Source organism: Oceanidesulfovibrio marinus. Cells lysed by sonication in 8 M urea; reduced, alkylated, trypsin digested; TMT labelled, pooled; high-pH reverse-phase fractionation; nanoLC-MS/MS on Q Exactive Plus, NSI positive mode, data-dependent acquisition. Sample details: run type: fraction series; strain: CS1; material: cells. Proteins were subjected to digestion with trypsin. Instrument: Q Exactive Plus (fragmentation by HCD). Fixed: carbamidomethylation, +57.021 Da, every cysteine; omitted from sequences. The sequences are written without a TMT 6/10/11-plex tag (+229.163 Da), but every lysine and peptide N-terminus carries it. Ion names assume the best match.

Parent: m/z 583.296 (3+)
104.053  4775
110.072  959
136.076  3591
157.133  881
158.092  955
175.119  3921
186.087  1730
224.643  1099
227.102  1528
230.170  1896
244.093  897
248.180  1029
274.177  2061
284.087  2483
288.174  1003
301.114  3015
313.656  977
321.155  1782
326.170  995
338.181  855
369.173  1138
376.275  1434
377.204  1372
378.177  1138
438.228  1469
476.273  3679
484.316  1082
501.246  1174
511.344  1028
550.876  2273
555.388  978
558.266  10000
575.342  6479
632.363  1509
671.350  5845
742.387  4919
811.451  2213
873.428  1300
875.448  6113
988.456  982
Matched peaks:
104.053  imm M
136.076  imm Y
158.092  y(1)-NH3
175.119  y(1)
186.087  GQ internal
230.170  cleaved tag
244.093  QD internal
301.114  GQD internal
321.155  y(2)-NH3
338.181  y(2)
377.204  b(1)
476.273  b(2)
501.246  y(3)
511.344  b(3)-CH4SO
558.266  y(4)
575.342  b(3)
632.363  b(4)
671.350  y(5)
742.387  y(6)
811.451  b(6)-CH4SO
873.428  y(7)
875.448  b(6)
988.456  y(8)
Ranking: {"M(ox)VVGQDMAIGYYR": "99%"}
Chemical formula: C74[13C]4H123N18[15N]O22S2 | Calculated monoisotopic mass: 1746.8636 Da | From protein: Bacteriocin (DQK91_03030, A0A6P1ZMJ8) | Organism: Oceanidesulfovibrio marinus | Measured neutral mass: 1746.866 Da